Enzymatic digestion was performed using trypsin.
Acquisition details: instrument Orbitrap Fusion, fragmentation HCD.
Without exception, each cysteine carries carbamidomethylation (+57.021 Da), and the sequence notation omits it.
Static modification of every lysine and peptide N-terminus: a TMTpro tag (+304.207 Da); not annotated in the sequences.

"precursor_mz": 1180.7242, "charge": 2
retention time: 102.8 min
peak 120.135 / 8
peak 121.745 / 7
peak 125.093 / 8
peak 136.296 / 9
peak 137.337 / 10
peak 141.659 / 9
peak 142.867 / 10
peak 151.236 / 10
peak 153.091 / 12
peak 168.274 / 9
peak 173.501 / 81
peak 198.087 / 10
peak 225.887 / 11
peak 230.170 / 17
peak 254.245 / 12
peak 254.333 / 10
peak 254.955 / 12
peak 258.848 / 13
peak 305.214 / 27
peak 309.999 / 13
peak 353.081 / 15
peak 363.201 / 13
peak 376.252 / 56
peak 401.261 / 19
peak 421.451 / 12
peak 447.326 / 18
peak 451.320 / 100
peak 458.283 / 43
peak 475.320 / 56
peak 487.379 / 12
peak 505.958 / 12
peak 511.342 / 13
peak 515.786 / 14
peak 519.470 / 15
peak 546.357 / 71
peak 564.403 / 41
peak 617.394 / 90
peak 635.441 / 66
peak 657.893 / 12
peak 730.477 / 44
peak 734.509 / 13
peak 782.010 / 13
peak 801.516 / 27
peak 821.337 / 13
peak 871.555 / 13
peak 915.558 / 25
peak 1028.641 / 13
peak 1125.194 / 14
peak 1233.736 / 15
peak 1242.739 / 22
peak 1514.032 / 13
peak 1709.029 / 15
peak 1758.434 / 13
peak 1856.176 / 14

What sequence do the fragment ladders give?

The 2+ precursor ion, m/z 1180.7242, has neutral mass 2359.434 Da.

In the y series, reading runs from the C-terminus and begins at water plus a proton (19.018):
y1 451.320: +432.302 = K(+304.21)
y2 564.403: +113.083 = L/I
y3 635.441: +71.038 = A
y4 734.509: +99.068 = V
y 1233.736: +499.227 = unidentified residues
Subtract the last y ion from the whole peptide (MH+): 1126.71 = unidentified residues

b ions read from the N-terminal end; the starting point is a proton (1.007):
b1 376.252: +375.245 = A with the terminal +304.21
b2 475.320: +99.068 = V
b3 546.357: +71.037 = A
b4 617.394: +71.037 = A
b5 730.477: +113.083 = L/I
b6 801.516: +71.039 = A
b 915.558: +114.042 = tentatively N, or G + G
b 1028.641: +113.083 = L/I
b 1242.739: +214.098 = a gap that could be D + V

Joining the ladders at b 1028.641 and y 1233.736: 99.07 = V
Joining the ladders at b 1242.739 and y 1233.736: 115.03 = D
Joining the ladders at b 1242.739 and y 734.509: 384.20 = unidentified residues

From these steps alone: AVAALA(114.042 Da)LVD(384.20 Da)VALK. Mass does not tell L from I, so L stands for either.

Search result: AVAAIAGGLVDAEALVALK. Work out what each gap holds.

- GG: calculated 114.043, observed 114.042
- AEAL: calculated 384.201, observed 384.20
Total: 2359.434 Da calculated, 2359.434 Da from the precursor.

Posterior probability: 99%
Explained peaks: 305.214 = tag ion; 376.252 = b1; 447.326 = a2; 451.320 = y1; 475.320 = b2; 546.357 = b3; 564.403 = y2; 617.394 = b4; 635.441 = y3; 730.477 = b5; 734.509 = y4; 801.516 = b6; 915.558 = b8; 1028.641 = b9; 1233.736 = y9; 1242.739 = b11